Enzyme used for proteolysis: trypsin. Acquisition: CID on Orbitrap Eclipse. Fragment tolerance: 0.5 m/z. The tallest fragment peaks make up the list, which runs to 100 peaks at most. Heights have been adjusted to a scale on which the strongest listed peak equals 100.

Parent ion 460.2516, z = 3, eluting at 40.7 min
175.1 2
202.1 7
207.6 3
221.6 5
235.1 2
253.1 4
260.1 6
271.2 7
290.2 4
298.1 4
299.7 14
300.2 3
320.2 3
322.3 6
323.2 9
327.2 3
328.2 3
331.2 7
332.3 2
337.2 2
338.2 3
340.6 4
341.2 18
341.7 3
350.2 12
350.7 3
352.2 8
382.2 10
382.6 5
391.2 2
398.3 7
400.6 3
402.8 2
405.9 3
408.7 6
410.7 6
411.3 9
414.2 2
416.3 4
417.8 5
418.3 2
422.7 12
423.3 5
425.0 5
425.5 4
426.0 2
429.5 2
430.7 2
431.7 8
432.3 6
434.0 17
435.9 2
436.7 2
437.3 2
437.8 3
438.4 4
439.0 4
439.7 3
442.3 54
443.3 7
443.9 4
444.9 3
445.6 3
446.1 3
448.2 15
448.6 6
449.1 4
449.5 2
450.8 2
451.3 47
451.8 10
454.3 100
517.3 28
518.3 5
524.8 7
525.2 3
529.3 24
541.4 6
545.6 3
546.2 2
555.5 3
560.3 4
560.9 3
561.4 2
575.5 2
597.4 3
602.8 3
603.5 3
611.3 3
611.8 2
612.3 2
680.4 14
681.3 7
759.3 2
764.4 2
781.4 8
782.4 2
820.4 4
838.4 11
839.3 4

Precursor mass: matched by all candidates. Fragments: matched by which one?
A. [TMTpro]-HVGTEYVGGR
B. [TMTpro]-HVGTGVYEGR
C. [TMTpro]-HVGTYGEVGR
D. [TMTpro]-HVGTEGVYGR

Choice C, [TMTpro]-HVGTYGEVGR. Tally of matched b and y ions: 14 for A, 13 for B, 17 for C and 14 for D.

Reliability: firm, 99%
Interpreted peaks:
175.1  y1
299.7  b3^2
331.2  y3
350.2  b4^2
382.2  y7-H2O^2
422.7  b5-H2O^2
442.3  b1
443.3  b1 13C
451.3  b6-H2O^2
454.3  precursor-H2O^3
517.3  y5
518.3  y5 13C
541.4  b2
680.4  y6
681.3  y6 13C
781.4  y7
782.4  y7 13C
838.4  y8
839.3  y8 13C